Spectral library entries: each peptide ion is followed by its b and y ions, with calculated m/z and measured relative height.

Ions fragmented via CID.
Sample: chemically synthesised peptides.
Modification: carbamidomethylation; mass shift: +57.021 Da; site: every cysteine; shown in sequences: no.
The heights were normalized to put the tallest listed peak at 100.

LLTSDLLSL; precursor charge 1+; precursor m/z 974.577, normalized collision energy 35
<peaks>
328.223	1.4 "b3"
332.218	1.0 "y3"
415.255	0.9 "b4"
445.302	1.2 "y4"
530.282	19.1 "b5"
560.329	7.8 "y5"
643.366	33.2 "b6"
647.361	15.7 "y6"
748.409	26.4 "y7"
756.450	61.0 "b7"
843.482	100.0 "b8"
861.493	18.8 "y8"
</peaks>

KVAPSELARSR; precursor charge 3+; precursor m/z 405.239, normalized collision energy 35
<peaks>
150.108	0.1 "b3++"
175.119	1.1 "y1"
209.630	0.1 "y3++"
228.171	1.1 "b2"
242.150	0.1 "b5++"
245.148	0.2 "y4++"
262.151	0.4 "y2"
299.208	0.6 "b3"
301.690	7.7 "y5++"
306.671	0.1 "b6++"
363.213	0.2 "b7++"
366.212	1.1 "y6++"
396.261	0.8 "b4"
398.732	0.5 "b8++"
409.728	0.7 "y7++"
418.252	0.2 "y3"
458.254	24.6 "y8++"
476.782	0.3 "b9++"
483.293	0.2 "b5"
489.289	0.5 "y4"
493.773	97.4 "y9++"
543.307	100.0 "y10++"
602.373	0.3 "y5"
612.335	1.1 "b6"
725.419	0.1 "b7"
731.416	0.1 "y6"
796.456	0.1 "b8"
818.448	0.1 "y7"
915.501	0.1 "y8"
</peaks>

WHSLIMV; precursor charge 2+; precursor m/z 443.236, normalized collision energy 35
<peaks>
249.127	36.5 "y2"
262.634	0.1 "b4++"
319.176	0.5 "b5++"
324.146	2.3 "b2"
350.197	0.2 "y6++"
362.211	7.7 "y3"
384.697	37.6 "b6++"
475.295	0.5 "y4"
524.262	5.1 "b4"
562.327	1.5 "y5"
637.346	63.9 "b5"
699.386	0.1 "y6"
768.386	100.0 "b6"
</peaks>